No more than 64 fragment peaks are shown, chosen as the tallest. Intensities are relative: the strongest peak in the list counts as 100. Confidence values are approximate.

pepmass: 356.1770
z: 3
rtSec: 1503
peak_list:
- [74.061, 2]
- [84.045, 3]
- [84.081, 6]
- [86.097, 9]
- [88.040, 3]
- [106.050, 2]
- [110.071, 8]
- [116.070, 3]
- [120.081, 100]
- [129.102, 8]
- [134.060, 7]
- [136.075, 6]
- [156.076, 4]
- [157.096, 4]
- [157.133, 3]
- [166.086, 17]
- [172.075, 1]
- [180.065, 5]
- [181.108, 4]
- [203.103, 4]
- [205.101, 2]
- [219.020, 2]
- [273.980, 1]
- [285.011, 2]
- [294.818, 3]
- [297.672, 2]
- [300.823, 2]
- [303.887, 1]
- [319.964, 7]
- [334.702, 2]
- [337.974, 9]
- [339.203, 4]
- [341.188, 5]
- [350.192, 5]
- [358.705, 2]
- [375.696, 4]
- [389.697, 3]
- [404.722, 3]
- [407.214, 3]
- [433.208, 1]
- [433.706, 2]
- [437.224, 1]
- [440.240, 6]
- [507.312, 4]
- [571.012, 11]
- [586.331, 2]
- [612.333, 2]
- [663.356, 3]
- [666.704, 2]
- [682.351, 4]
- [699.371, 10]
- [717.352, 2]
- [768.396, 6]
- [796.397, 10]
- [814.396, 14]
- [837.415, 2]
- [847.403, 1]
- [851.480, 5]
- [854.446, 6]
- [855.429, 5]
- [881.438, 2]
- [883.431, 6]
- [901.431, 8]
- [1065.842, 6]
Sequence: SPRKTEDSF [0.99]
Share of listed intensity explained: 51%
Bond coverage: 4 of 8
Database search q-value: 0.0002
Protein match: EH domain-binding protein 1 (EHBP1, Q8NDI1)
Position in protein: 295-303
Precursor neutral mass: 1065.509 Da
Order taken from the database: S1-R3, K4-E6
Explained peaks: 166.086 (y1); 341.188 (b3); 699.371 (b6); 350.192 (b6++); 814.396 (b7); 901.431 (b8); 433.208 (y7-NH3++); 682.351 (b6-NH3); 796.397 (b7-H2O); 883.431 (b8-H2O); 157.096 (a2); 74.061 (imm. T); 84.045 (imm. E-H2O); 84.081 (imm. K-NH3); 88.040 (imm. D); 120.081 (imm. F)

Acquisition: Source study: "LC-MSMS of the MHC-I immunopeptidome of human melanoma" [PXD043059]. The sample derives from Homo sapiens. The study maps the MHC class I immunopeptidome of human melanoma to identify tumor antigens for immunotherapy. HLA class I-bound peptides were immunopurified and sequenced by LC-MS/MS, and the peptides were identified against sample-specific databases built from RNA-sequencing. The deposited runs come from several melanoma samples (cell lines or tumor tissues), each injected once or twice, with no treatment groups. The sample: extract: MHC class I immunoprecipitated peptides. Digestion protocol: none (no protease). The spectra were recorded on orbitrap.